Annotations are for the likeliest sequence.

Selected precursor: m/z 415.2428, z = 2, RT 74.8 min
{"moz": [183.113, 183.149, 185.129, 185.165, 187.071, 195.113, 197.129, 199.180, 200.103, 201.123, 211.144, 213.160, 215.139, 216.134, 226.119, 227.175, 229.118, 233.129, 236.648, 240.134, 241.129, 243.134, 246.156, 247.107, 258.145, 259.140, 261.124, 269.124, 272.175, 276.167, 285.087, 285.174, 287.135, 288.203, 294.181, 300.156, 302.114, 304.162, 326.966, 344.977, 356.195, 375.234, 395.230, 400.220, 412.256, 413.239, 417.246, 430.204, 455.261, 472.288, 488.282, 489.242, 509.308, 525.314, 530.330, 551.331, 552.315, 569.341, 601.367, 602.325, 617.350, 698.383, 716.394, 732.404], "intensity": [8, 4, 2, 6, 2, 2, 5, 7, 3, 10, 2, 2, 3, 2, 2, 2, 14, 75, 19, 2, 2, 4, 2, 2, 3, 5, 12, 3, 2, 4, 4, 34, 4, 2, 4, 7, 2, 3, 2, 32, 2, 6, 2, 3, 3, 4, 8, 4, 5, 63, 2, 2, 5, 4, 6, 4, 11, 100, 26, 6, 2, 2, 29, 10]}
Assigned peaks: 304.162 y2 | 417.246 y3 | 530.330 y4 | 601.367 y5 | 716.394 y6 | 229.118 b2 | 300.156 b3 | 413.239 b4 | 287.135 y2-NH3 | 400.220 y3-NH3 | 698.383 y6-H2O | 395.230 b4-H2O | 201.123 a2
Peptide call: IDALIER
Probability correct: 50%
Alternatives: LDAILER 50%
The I/L forms fit the peaks equally well.
Measured neutral mass: 828.471 Da

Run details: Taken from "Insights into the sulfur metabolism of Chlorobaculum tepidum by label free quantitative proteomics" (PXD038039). Derived from Chlorobaculum tepidum TLS. Sample details: material: whole cell lysate; time: 40 hours post incubation. enzyme=trypsin. Fragment ions were generated by HCD.